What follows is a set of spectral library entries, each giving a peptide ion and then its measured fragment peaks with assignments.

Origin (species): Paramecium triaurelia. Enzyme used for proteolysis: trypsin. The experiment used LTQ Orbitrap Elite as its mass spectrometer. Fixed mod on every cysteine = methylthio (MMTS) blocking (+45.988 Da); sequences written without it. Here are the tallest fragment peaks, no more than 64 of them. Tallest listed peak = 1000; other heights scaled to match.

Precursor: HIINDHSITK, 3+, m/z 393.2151
BEGIN PEAKS
(110.071 1000) imm(H)
(129.101 497) y(1)-18
(130.083 320)
(147.112 495) y(1)
(183.149 296)
(199.180 131)
(211.144 205)
(223.155 632) a(2)
(246.181 104)
(248.160 326) y(2)
(251.150 485) b(2)
(293.171 164) y(5)(2+)
(342.209 102)
(351.687 486)
(365.684 479) b(6)(2+)
(371.209 212)
(387.212 481) prec-18(3+)
(395.203 113)
(400.195 530) b(7)-18(2+)
(409.200 965) b(7)(2+)
(442.740 109)
(448.275 338) y(4)
(451.746 119)
(456.317 136)
(456.736 164) b(8)-18(2+)
(464.248 207) y(8)(2+)
(507.261 165) b(9)-18(2+)
(537.313 288)
(563.243 110)
(593.304 532) b(5)
(814.405 171) y(7)
END PEAKS
Certainty: 99%

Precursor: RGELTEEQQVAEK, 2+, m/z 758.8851
BEGIN PEAKS
(147.112 307) y(1)
(201.084 41)
(258.141 201) y(2)-18
(276.155 356) y(2)
(347.192 606) y(3)
(408.197 110) b(7)(2+)
(417.245 98)
(446.261 216) y(4)
(456.256 67) b(4)
(480.741 197) y(8)(2+)
(536.256 580) b(9)(2+)
(557.302 124) b(5)
(574.320 69) y(5)
(585.790 365) b(10)(2+)
(621.311 142) b(11)(2+)
(686.346 253) b(6)
(702.381 82) y(6)
(750.373 1000) prec-17(2+)
(815.390 282) b(7)
(831.419 64) y(7)
(943.448 371) b(8)
(1071.507 626) b(9)
(1098.467 82)
(1142.579 223) a(10)
(1170.576 599) b(10)
(1241.614 518) b(11)
(1370.657 487) b(12)
END PEAKS
Certainty: 99%